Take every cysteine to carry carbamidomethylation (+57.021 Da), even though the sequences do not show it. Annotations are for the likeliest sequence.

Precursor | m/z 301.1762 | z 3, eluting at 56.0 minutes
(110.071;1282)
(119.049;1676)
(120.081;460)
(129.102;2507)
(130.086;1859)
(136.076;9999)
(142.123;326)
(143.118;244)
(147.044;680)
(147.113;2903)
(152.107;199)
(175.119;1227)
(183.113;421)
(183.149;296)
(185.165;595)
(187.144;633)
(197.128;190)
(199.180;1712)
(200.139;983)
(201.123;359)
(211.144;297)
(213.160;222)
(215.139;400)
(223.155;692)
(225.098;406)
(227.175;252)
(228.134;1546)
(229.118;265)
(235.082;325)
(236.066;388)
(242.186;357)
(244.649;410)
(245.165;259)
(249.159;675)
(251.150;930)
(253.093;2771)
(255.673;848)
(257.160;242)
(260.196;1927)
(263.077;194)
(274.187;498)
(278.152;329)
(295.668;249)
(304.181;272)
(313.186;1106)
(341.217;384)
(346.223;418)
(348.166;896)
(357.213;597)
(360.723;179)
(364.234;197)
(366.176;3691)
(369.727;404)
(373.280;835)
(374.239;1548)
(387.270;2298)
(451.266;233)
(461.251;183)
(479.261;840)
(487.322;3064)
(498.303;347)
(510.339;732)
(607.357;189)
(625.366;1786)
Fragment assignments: 147.113 y1 +K | 260.196 y2 +L | 373.280 y3 +I | 187.144 y3^2 | 510.339 y4 +H | 255.673 y4^2 | 625.366 y5 +D | 313.186 y5^2 | 369.727 y6^2 +I | 129.102 y1-H2O | 130.086 y1-NH3 | 242.186 y2-H2O | 607.357 y5-H2O | 304.181 y5-H2O^2 | 360.723 y6-H2O^2 | 249.159 a2 | 199.180 internal IL-CO | 201.123 internal ID-CO | 223.155 internal HI-CO | 225.098 internal DH-CO | 227.175 internal IL | 229.118 internal ID | 251.150 internal HI | 253.093 internal DH | 364.234 internal HIL | 366.176 internal IDH | 479.261 internal IDHI | 110.071 immonium H | 136.076 immonium Y
Possible sequences:
* YIDHILK, 0.50
* YIDHLLK, 0.50
Observed mass: 900.507 Da

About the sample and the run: Sample details: organism: microbial mat metagenome (Epsilon- and Gammaproteobacteria); material: filamentous microbial biofilm; setting: shallow-water marine gas vent, about 3 m depth; extract: total protein, Laemmli buffer and urea, in-gel trypsin digest; method: label-free nanoLC-MS/MS, C18, Q Exactive HF, data-dependent acquisition. The digest was prepared with trypsin.